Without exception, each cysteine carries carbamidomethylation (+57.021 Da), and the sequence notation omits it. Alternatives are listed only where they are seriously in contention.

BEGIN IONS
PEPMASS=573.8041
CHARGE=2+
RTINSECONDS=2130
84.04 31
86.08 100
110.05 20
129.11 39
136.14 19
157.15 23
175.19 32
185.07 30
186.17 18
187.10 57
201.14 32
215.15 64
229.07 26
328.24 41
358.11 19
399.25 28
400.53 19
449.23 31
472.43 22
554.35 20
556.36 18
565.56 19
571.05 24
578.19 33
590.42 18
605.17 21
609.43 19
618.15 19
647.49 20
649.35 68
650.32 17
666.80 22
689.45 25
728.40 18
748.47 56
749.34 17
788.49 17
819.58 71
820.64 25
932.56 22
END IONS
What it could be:
1. DVIAVAETGSGK [0.99]
Formula: C48H83N13O19
Share of listed intensity explained: 55%
Backbone bonds with an ion: 6 of 11
Protein match: RNA helicase (TGME49_221660, S8GJH3)
Species: Toxoplasma gondii
Explained peaks: 86.08 (L/I immonium); 129.11 (y1-H2O); 187.10 (a2); 215.15 (b2); 328.24 (b3); 399.25 (b4); 449.23 (y5); 578.19 (y6); 649.35 (y7); 650.32 (y7+i); 748.47 (y8); 749.34 (y8+i); 819.58 (y9); 820.64 (y9+i); 932.56 (y10)

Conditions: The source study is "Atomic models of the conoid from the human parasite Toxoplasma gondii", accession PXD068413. Organism of origin: Toxoplasma gondii. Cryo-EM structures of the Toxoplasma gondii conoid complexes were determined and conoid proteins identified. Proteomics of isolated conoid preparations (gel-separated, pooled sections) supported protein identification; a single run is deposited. Peptides were generated by digestion with trypsin. Acquisition was done on Orbitrap Eclipse. Expect fragment mass errors of up to 0.5 m/z.